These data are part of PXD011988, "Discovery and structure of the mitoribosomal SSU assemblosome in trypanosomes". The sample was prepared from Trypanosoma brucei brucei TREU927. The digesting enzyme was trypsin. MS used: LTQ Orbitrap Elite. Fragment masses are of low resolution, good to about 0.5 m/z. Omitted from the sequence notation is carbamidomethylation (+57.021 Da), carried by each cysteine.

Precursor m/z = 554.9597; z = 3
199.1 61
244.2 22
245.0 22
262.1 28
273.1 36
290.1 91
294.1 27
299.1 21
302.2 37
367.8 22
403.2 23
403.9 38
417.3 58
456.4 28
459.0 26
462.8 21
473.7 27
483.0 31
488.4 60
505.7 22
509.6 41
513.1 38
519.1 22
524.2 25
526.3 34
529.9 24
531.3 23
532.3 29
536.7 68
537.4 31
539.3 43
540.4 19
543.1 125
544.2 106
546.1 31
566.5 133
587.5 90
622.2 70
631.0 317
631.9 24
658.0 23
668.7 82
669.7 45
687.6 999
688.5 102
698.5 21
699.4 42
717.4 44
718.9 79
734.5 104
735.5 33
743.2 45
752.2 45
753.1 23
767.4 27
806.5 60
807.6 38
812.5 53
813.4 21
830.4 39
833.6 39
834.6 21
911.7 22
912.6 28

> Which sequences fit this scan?
CELENALVFVANRK (0.99)

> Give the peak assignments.
687.6: y12²⁺
631.0: y11²⁺
566.5: y10²⁺
734.5: y6
290.1: b2
587.5: y5
488.4: y4
717.4: b6
699.4: b6-H2O
833.6: y7
830.4: b7
735.5: y6 13C
532.3: b4
403.2: b3
834.6: y7 13C

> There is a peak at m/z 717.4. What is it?
The peak at m/z 717.4 is the ion b6, which here means the first 6 residues (CELENA), charge 1+.

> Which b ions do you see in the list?
b2, b3, b4, b6 and b7.